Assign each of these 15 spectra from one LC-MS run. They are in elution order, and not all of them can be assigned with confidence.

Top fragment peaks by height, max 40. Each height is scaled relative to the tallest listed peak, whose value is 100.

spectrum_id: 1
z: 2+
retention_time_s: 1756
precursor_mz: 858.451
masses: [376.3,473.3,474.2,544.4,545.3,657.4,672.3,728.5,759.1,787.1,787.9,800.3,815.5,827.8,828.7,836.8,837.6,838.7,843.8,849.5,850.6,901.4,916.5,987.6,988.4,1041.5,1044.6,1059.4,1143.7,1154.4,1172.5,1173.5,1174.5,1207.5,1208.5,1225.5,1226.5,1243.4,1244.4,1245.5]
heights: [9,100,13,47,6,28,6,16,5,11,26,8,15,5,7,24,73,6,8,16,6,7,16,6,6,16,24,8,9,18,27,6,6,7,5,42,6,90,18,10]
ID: C[+125.0477]TGGEVGATSALAPK[+229.1629]
Conf.: 99%
Explained intensity: 72%; Neutral mass: 1714.887 Da
Fragment annotation: 376.3 is y1; 473.3 is y2; 544.4 is y3; 657.4 is y4; 728.5 is y5; 815.5 is y6; 916.5 is y7; 987.6 is y8; 1044.6 is y9; 1143.7 is y10; 672.3 is b6; 800.3 is b8; 901.4 is b9; 988.4 is b10; 1059.4 is b11; 1172.5 is b12; 1243.4 is b13; 1041.5 is b11-18; 1154.4 is b12-18; 1225.5 is b13-18; 849.5 is precursor-18^2+; 474.2 is y2 M+1; 1173.5 is b12 M+1; 1244.4 is b13 M+1

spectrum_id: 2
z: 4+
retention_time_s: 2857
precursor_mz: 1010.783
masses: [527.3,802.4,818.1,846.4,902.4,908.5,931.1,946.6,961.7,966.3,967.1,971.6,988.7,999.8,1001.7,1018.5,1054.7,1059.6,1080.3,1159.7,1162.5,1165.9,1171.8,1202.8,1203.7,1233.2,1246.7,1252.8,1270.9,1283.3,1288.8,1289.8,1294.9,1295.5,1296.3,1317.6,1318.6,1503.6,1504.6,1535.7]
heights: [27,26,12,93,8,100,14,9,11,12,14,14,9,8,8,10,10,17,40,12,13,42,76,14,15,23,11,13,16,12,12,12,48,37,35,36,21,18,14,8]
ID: [+229.1629]-LGEASDSELADADK[+229.1629]ASVASEVSTTSSTSK[+229.1629]PPTGR at M+1
Conf.: 99%
Explained intensity: 70%; Neutral mass: 4039.103 Da (M+1 peak)
Fragment annotation: 527.3 is y5; 971.6 is y7; 1159.7 is y9; 1246.7 is y10; 1535.7 is y13; 818.1 is y14^2+; 961.7 is y17^2+; 1054.7 is y19^2+; 846.4 is y21^3+; 908.5 is y23^3+; 946.6 is y24^3+; 1080.3 is y28^3+; 1233.2 is y33^3+; 802.4 is b6; 1018.5 is b8; 1317.6 is b11; 1503.6 is b13; 931.1 is b14^2+; 1059.6 is b17^2+; 1252.8 is b21^2+; 1296.3 is b22^2+; 1171.8 is b29^3+; 1318.6 is b11 M+1; 1504.6 is b13 M+1

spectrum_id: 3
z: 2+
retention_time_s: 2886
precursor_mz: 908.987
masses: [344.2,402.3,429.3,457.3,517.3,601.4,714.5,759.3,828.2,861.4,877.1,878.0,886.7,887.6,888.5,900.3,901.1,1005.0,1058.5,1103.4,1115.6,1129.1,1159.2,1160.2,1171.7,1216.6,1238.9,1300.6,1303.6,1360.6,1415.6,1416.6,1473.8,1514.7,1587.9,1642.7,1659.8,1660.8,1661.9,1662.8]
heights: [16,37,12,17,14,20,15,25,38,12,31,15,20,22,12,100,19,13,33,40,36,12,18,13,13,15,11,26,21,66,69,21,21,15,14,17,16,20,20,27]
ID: [+229.1629]-NLGSINTELQ[+0.9840]DVQR
Conf.: 99%
Explained intensity: 66%; Neutral mass: 1815.959 Da
Fragment annotation: 402.3 is y3; 517.3 is y4; 759.3 is y6; 1103.4 is y9; 1216.6 is y10; 1303.6 is y11; 1360.6 is y12; 1473.8 is y13; 344.2 is b1; 457.3 is b2; 601.4 is b4; 714.5 is b5; 828.2 is b6; 1058.5 is b8; 1171.7 is b9; 1300.6 is b10; 1415.6 is b11; 1514.7 is b12; 1642.7 is b13; 429.3 is a2; 900.3 is precursor-18^2+; 1416.6 is b11 M+1

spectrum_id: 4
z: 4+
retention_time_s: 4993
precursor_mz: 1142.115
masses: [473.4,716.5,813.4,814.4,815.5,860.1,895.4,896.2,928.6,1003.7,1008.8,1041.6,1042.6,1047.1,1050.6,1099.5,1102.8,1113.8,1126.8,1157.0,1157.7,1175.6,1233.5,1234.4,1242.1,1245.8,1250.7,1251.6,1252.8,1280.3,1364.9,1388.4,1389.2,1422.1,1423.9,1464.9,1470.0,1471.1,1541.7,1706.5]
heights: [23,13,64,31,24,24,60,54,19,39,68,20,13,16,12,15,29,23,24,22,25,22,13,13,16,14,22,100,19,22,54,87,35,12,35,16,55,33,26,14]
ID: [+229.1629]-AWTQVLLGQAEDK[+229.1629]AEVDMDTDAPQVSHK[+229.1629]PGGEPK[+229.1629] at M+1
Conf.: 90%
Explained intensity: 70%; Neutral mass: 4564.431 Da (M+1 peak)
Fragment annotation: 473.4 is y2; 813.4 is y6; 895.4 is y13^2+; 1003.7 is y15^2+; 1126.8 is y17^2+; 1233.5 is y19^2+; 1008.8 is y22^3+; 1047.1 is y23^3+; 1113.8 is y25^3+; 1250.7 is y29^3+; 1422.1 is y33^3+; 928.6 is b6; 1041.6 is b7; 1541.7 is b12; 1050.6 is b15^2+; 1099.5 is b16^2+; 1157.0 is b17^2+; 1280.3 is b19^2+; 1388.4 is b21^2+; 1423.9 is b22^2+; 1251.6 is b28^3+; 1364.9 is b32^3+; 716.5 is y5 or b4; 860.1 is y12^2+ or y20-18^3+; 814.4 is y6 M+1; 1042.6 is b7 M+1

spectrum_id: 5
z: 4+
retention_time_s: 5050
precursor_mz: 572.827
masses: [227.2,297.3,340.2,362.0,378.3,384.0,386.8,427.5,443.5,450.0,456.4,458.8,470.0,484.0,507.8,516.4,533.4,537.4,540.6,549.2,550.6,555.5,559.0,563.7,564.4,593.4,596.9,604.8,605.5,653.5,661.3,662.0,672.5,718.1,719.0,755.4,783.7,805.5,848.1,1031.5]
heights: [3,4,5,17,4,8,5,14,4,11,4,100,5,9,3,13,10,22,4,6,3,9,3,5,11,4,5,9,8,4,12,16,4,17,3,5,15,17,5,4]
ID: [+229.1629]-LLHEMILVC[+125.0477]DAYRK[+229.1629] at M+1
Conf.: 99%
Explained intensity: 32%; Neutral mass: 2287.279 Da (M+1 peak)
Fragment annotation: 384.0 is y4^2+; 555.5 is y6^2+; 604.8 is y7^2+; 661.3 is y8^2+; 718.1 is y9^2+; 783.7 is y10^2+; 848.1 is y11^2+; 456.4 is b2; 593.4 is b3; 297.3 is b3^2+; 362.0 is b4^2+; 427.5 is b5^2+; 484.0 is b6^2+; 540.6 is b7^2+

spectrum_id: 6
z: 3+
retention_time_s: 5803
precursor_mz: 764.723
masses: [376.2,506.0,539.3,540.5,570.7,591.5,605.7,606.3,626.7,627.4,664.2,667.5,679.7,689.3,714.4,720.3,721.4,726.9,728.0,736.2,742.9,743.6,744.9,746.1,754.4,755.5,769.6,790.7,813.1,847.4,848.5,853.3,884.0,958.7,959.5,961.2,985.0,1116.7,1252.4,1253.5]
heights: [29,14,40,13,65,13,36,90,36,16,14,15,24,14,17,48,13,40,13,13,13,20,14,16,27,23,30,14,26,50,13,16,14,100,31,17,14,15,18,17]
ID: [+229.1629]-MDSMLSSEAAWVSQYK[+229.1629] at M+1
Conf.: 90%
Explained intensity: 41%; Neutral mass: 2291.147 Da (M+1 peak)
Fragment annotation: 376.2 is y1; 539.3 is y2; 667.5 is y3; 754.4 is y4; 853.3 is y5; 742.9 is y11^2+; 1252.4 is b10; 626.7 is b10^2+; 720.3 is b11^2+; 769.6 is b12^2+; 813.1 is b13^2+; 958.7 is b15^2+; 591.5 is y8^2+ or b9^2+; 1253.5 is b10 M+1

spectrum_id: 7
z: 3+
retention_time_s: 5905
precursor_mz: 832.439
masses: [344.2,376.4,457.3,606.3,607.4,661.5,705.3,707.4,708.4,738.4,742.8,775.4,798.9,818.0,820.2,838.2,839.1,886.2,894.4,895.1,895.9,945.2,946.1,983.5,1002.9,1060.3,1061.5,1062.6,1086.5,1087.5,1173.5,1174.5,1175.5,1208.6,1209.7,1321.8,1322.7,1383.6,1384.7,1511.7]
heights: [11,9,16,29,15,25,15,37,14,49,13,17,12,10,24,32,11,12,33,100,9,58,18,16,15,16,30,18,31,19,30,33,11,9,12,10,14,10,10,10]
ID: [+229.1629]-VQSNC[+125.0477]SLSPIQYLTDDK[+229.1629] at M+1
Conf.: 99%
Explained intensity: 52%; Neutral mass: 2494.295 Da (M+1 peak)
Fragment annotation: 376.4 is y1; 606.3 is y3; 707.4 is y4; 983.5 is y6; 1321.8 is y9; 661.5 is y9^2+; 705.3 is y10^2+; 457.3 is b2; 1086.5 is b7; 1173.5 is b8; 1383.6 is b10; 1511.7 is b11; 838.2 is b12^2+; 894.4 is b13^2+; 945.2 is b14^2+; 1002.9 is b15^2+; 1060.3 is b16^2+; 607.4 is y3 M+1; 708.4 is y4 M+1; 1087.5 is b7 M+1; 1384.7 is b10 M+1

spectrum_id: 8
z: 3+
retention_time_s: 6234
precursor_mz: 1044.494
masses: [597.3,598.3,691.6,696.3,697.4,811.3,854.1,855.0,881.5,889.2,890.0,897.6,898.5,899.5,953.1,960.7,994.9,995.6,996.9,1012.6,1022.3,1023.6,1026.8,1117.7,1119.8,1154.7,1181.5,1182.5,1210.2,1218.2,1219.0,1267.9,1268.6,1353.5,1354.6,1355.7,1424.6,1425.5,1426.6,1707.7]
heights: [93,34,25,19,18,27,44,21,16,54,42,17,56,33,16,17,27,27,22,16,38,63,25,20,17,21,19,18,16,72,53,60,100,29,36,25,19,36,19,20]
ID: [+229.1629]-MMYGVSPWGDAPIDFENSAHVPC[+125.0477]PR at M+1
Conf.: 80%
Competing matches: [+229.1629]-MMYGVSPWGDAPIDFEN[+0.9840]SAHVPC[+125.0477]PR (confidence 5%)
Neutral mass: 3130.460 Da (M+1 peak)
Fragment annotation (first sequence): 597.3 is y4; 696.3 is y5; 691.6 is y11^2+; 854.1 is y14^2+; 889.2 is y15^2+; 1210.2 is y21^2+; 811.3 is b5; 898.5 is b6; 995.6 is b7; 1181.5 is b8; 1353.5 is b10; 1424.6 is b11; 1218.2 is b20^2+; 1267.9 is b21^2+; 598.3 is y4 M+1; 899.5 is b6 M+1; 1182.5 is b8 M+1

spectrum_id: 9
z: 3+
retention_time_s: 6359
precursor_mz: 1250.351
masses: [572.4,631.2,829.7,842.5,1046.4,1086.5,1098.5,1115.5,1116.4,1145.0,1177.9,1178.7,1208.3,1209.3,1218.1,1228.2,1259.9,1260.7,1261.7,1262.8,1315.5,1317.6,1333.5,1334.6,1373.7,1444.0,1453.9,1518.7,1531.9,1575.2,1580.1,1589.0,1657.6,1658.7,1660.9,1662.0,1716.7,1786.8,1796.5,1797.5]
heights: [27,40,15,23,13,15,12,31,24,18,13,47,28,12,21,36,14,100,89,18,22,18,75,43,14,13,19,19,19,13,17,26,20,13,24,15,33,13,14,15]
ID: [+229.1629]-SPWLEGSEMSPQVETSIEGTIPFSK[+229.1629]PVK[+229.1629] at M+1
Conf.: 90%
Explained intensity: 74%; Neutral mass: 3748.031 Da (M+1 peak)
Fragment annotation: 572.4 is y3; 1260.7 is y7; 631.2 is y7^2+; 1373.7 is y8; 1531.9 is y10; 1660.9 is y11; 1046.4 is y15^2+; 1208.3 is y18^2+; 1317.6 is y20^2+; 1453.9 is y23^2+; 1518.7 is y24^2+; 1575.2 is y25^2+; 1716.7 is y27^2+; 842.5 is b5; 1115.5 is b8; 1333.5 is b10; 1657.6 is b13; 1786.8 is b14; 1589.0 is b25^2+; 1098.5 is b8-17; 1315.5 is b10-18; 1116.4 is b8 M+1; 1261.7 is y7 M+1; 1334.6 is b10 M+1; 1658.7 is b13 M+1; 1662.0 is y11 M+1

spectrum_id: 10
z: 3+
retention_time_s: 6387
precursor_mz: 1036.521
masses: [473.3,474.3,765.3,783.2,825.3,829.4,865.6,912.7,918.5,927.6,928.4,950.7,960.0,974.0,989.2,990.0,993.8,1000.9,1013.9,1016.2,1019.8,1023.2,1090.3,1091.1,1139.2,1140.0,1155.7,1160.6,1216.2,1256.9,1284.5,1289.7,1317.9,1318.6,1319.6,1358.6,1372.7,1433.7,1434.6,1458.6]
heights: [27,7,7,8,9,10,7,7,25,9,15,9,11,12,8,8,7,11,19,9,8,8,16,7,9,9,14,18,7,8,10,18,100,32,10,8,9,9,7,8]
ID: [+229.1629]-DANDNSPVLESSPYEAFIVENLPGGSR at M+1
Conf.: 60%
Neutral mass: 3106.541 Da (M+1 peak)
Fragment annotation: 473.3 is y5; 829.4 is y8; 928.4 is y9; 825.3 is y15^2+; 1155.7 is b9; 1284.5 is b10; 1458.6 is b12; 960.0 is b16^2+; 1090.3 is b18^2+; 1140.0 is b19^2+; 1317.9 is b22^2+; 1372.7 is y26-18^2+; 474.3 is y5 M+1

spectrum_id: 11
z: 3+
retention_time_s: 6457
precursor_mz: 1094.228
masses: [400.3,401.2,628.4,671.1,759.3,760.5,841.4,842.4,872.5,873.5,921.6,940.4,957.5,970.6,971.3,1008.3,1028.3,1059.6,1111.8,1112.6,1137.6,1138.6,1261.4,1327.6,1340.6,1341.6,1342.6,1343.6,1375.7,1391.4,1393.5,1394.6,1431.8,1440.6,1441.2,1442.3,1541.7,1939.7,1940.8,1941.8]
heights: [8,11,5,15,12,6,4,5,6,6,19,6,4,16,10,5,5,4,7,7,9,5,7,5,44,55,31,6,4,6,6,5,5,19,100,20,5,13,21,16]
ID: [+229.1629]-VAPPN[+0.9840]ADLEQEFQDGVPNASVIMQVPER
Conf.: 60%
Competing matches: [+229.1629]-VAPPNADLEQEFQDGVPNASVIMQVPER at M+1 (confidence 10%); [+229.1629]-VAPPNADLEQ[+0.9840]EFQDGVPNASVIMQVPER (confidence 5%)
Neutral mass: 3279.662 Da
Fragment annotation (first sequence): 401.2 is y3; 628.4 is y5; 759.3 is y6; 872.5 is y7; 971.3 is y8; 1340.6 is y12; 671.1 is y12^2+; 400.3 is b2; 1137.6 is b9; 1541.7 is b12; 921.6 is b15^2+; 1940.8 is b16; 970.6 is b16^2+; 1261.4 is b22^2+; 1327.6 is b23^2+; 1391.4 is b24^2+; 1440.6 is b25^2+; 1431.8 is b25-18^2+; 760.5 is y6 M+1; 1138.6 is b9 M+1; 1941.8 is b16 M+1

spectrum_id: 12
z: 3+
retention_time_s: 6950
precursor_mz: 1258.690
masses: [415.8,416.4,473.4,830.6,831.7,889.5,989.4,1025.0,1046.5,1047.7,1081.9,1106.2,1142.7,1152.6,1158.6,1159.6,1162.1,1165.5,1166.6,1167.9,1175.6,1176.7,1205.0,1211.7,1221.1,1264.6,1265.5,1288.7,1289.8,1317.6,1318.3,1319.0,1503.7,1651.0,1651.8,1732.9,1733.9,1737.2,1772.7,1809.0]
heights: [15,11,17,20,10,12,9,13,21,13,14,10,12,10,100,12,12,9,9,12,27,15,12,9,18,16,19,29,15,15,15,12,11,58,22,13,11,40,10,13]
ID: [+229.1629]-APGFGGFGSSAVSGGSTAAMITETIIETDK[+229.1629]PK[+229.1629] at M+2
Conf.: 90%
Explained intensity: 37%; Neutral mass: 3773.048 Da (M+2 peak)
Fragment annotation: 473.4 is y2; 830.6 is y3; 415.8 is y3^2+; 1046.5 is y5; 1175.6 is y6; 1288.7 is y7; 1732.9 is y11; 1025.0 is y14^2+; 1165.5 is b11; 1264.6 is b12; 889.5 is b19-18^2+; 989.4 is b9-18 or y13^2+; 831.7 is y3 M+1; 1047.7 is y5 M+1; 1176.7 is y6 M+1; 1289.8 is y7 M+1; 1733.9 is y11 M+1

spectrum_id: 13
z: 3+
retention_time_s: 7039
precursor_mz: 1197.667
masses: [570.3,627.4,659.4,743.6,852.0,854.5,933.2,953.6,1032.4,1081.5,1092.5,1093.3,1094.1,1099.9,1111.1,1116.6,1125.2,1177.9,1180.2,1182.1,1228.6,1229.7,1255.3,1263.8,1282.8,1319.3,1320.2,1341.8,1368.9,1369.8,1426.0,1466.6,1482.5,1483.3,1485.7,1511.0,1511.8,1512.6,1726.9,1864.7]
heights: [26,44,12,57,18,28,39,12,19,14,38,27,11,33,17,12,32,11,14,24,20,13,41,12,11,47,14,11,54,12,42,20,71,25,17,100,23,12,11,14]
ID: [+229.1629]-EGQDVALK[+229.1629]ADSEYPTWLFQVNLGPPK[+229.1629] at M+1
Conf.: 90%
Explained intensity: 72%; Neutral mass: 3589.979 Da (M+1 peak)
Fragment annotation: 570.3 is y3; 627.4 is y4; 854.5 is y6; 953.6 is y7; 1081.5 is y8; 1228.6 is y9; 1341.8 is y10; 1466.6 is y22^2+; 659.4 is b4; 1485.7 is b10; 743.6 is b10^2+; 1864.7 is b13; 933.2 is b13^2+; 1032.4 is b15^2+; 1125.2 is b16^2+; 1255.3 is b18^2+; 1319.3 is b19^2+; 1368.9 is b20^2+; 1426.0 is b21^2+; 1482.5 is b22^2+; 1511.0 is b23^2+; 1282.8 is b8-17; 1116.6 is b16-17^2+ or b16-18^2+; 1229.7 is y9 M+1

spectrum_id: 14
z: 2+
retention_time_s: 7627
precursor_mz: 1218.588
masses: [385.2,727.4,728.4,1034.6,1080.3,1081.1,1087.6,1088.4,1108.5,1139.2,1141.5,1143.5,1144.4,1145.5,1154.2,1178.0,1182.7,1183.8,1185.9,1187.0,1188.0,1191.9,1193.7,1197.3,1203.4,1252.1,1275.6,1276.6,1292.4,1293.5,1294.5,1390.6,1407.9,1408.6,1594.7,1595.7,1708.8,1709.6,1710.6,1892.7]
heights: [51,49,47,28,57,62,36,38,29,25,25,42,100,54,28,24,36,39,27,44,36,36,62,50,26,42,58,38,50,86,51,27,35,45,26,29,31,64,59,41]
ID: [+229.1629]-SC[+125.0477]PISWDTYWDLNDPLR at M+1
Conf.: 70%
Competing matches: [+229.1629]-SC[+125.0477]PISWDTYWDLN[+0.9840]DPLR (confidence 10%)
Neutral mass: 2435.161 Da (M+1 peak)
Fragment annotation (first sequence): 385.2 is y3; 727.4 is y6; 1143.5 is b7; 1708.8 is b11; 1390.6 is y11-17

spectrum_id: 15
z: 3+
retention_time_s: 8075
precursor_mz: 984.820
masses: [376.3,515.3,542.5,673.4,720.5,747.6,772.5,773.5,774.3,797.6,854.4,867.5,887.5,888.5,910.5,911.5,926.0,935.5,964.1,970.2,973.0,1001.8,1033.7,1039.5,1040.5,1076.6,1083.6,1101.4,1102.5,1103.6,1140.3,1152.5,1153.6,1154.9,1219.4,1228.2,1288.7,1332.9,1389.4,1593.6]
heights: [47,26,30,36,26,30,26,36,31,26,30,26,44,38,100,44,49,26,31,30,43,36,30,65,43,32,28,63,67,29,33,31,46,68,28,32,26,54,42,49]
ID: [+229.1629]-EVSQVDTIC[+125.0477]EC[+125.0477]LLEHEEQVLR at M+1
Conf.: 99%
Explained intensity: 50%; Neutral mass: 2951.438 Da (M+1 peak)
Fragment annotation: 515.3 is y4; 773.5 is y6; 910.5 is y7; 1039.5 is y8; 1152.5 is y9; 747.6 is y11^2+; 926.0 is y13^2+; 1140.3 is y17^2+; 673.4 is b4; 772.5 is b5; 887.5 is b6; 1154.9 is b16^2+; 1219.4 is b17^2+; 1332.9 is b19^2+; 1389.4 is b20^2+; 1083.6 is b8-18; 911.5 is y7 M+1; 1040.5 is y8 M+1

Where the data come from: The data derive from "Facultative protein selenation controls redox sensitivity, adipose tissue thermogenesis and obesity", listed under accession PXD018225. This sample is of Mus musculus origin. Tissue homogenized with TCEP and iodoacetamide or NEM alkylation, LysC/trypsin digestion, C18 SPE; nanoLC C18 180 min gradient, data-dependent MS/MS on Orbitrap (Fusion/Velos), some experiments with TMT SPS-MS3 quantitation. Digested with trypsin. The instrument was LTQ Orbitrap Velos, and the fragmentation method was CID. Fragment m/z values are accurate only to about 0.5.